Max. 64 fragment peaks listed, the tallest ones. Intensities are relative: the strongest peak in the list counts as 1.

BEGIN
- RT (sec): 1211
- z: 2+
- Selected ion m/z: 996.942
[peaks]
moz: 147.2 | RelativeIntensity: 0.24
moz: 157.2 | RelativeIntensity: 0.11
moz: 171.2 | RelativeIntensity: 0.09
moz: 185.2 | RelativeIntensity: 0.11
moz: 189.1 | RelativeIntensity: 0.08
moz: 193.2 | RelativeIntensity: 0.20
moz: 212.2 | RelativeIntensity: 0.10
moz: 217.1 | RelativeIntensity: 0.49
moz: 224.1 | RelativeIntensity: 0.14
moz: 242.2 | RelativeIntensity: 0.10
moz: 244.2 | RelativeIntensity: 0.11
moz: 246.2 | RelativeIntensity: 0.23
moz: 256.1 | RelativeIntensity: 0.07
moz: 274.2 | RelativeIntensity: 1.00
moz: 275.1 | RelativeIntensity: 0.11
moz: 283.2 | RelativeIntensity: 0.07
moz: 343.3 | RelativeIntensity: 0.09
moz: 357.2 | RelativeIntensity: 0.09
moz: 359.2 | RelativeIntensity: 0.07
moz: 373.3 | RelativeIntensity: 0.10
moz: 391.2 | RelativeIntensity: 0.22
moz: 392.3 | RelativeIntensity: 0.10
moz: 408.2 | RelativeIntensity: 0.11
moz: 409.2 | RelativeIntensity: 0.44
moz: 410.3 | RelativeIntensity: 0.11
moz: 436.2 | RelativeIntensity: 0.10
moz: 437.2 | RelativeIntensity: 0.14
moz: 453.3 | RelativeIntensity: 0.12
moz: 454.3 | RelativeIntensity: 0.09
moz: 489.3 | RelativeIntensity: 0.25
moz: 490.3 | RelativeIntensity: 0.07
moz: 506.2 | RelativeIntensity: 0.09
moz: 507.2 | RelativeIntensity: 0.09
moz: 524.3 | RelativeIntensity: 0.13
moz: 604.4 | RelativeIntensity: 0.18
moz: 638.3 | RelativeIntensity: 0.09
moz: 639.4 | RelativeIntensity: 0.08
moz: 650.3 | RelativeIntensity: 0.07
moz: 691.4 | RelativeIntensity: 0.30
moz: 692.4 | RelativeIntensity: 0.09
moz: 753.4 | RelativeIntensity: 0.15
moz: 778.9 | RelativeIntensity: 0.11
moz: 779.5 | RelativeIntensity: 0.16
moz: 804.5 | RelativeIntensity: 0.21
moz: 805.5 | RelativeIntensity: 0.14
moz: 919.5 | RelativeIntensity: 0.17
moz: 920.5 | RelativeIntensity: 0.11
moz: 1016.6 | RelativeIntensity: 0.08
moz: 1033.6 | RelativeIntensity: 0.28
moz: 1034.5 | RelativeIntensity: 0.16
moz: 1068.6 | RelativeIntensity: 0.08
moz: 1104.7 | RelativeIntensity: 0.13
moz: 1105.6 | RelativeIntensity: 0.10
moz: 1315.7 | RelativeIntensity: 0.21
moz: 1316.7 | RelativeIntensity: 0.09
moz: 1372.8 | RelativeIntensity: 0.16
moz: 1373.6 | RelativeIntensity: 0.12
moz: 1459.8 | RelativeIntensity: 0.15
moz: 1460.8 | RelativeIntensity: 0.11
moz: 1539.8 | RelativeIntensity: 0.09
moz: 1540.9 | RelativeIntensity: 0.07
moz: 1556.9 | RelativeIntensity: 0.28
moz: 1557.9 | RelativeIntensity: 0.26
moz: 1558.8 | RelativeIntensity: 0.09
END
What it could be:
  TDGYPSGPNANDLSDNEVK: 99%
Modified residues: none | Theoretical neutral mass: 1991.8708 Da | Intensity explained: 68% | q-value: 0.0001 | Protein match: ATP-dependent zinc metalloprotease YME1 homolog isoform X1 (409178, A0A7M7TEZ1) | Species: Apis mellifera | Residues the ladder does not order: T1-D2, P8-N9, N16-V18
Matched peaks: y1 = 147.2 | y4 = 489.3 | y5 = 604.4 | y6 = 691.4 | y7 = 804.5 | y8 = 919.5 | y9 = 1033.6 | y10 = 1104.7 | y12 = 1315.7 | y13 = 1372.8 | y14 = 1459.8 | y15 = 1556.9 | y15^2 = 778.9 | b2 = 217.1 | b3 = 274.2 | b4 = 437.2 | y9-17 = 1016.6 | y15-17 = 1539.8 | b3-18 = 256.1 | a2 = 189.1 | a4 = 409.2 | a5 = 506.2 | a7 = 650.3 | a3 or y2 = 246.2 | y4 M+1 = 490.3 | y6 M+1 = 692.4 | y7 M+1 = 805.5 | y8 M+1 = 920.5 | y9 M+1 = 1034.5 | y10 M+1 = 1105.6 | y12 M+1 = 1316.7 | y13 M+1 = 1373.6 | y14 M+1 = 1460.8 | y15-17 M+1 = 1540.9 | y15 M+1 = 1557.9

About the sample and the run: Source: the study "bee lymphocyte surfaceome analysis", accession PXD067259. Sample species: Apis mellifera. Protease used: trypsin. Spectra from Orbitrap Exploris 240, fragmentation method HCD. The fragment scans are low resolution (about ±0.5 m/z).